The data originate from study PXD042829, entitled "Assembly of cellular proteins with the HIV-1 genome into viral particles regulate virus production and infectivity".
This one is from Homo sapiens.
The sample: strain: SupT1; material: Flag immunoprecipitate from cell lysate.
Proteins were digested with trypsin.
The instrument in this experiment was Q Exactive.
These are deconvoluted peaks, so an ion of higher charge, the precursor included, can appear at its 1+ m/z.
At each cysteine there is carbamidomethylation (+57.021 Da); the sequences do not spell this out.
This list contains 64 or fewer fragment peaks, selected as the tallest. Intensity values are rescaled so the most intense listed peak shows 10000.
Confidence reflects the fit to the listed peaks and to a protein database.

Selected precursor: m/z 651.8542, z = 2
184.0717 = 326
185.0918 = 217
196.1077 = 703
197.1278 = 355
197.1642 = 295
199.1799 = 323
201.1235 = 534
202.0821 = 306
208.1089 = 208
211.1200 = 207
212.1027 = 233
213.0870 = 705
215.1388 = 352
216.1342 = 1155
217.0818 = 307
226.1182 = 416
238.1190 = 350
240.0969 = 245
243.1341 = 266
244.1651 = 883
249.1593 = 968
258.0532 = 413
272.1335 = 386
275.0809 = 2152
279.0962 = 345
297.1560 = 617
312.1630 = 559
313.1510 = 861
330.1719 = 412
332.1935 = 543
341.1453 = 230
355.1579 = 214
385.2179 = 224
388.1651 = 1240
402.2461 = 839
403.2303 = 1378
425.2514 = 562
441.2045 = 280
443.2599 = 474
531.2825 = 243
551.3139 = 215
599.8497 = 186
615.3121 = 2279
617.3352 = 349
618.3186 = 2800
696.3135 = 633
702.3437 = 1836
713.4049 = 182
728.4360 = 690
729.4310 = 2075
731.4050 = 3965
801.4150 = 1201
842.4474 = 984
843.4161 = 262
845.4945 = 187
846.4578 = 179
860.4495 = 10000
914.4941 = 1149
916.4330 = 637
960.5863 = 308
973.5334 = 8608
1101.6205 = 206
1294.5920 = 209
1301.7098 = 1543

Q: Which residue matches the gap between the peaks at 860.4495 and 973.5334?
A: The distance between the peaks is 113.0839, which fits the residue mass of leucine or isoleucine (L/I), 113.0841.

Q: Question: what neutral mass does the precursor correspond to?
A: From (m/z − 1.00728) × 2 we get 1301.694 Da.

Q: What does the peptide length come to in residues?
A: The peptide is 11 residues long.

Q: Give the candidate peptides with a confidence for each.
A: NSKIEISELNR (99%)

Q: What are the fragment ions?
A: 860.4495 is y7, 973.5334 is y8, 731.4050 is y6, 618.3186 is y5, 216.1342 is internal SK, 842.4474 is y7-H2O, 313.1510 is b3-NH3, 402.2461 is y3, 425.2514 is b4-H2O, 312.1630 is b3-H2O, 201.1235 is internal IS, 443.2599 is b4, 330.1719 is b3, 272.1335 is y2-NH3, 215.1388 is internal IE-CO, 184.0717 is b2-H2O, 217.0818 is internal SE, 202.0821 is b2, 243.1341 is internal IE, 843.4161 is y7-NH3, 531.2825 is y4, 385.2179 is y3-NH3, 551.3139 is y9^2+, 1101.6205 is y9, 713.4049 is y6-H2O

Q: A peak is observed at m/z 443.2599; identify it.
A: At m/z 443.2599: b4, corresponding to the first 4 residues (NSKI), charge 1+.

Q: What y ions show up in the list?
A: y3, y4, y5, y6, y7, y8 and y9.

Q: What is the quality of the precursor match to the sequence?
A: The theoretical m/z is 651.8542, which gives an error of -0.1 ppm.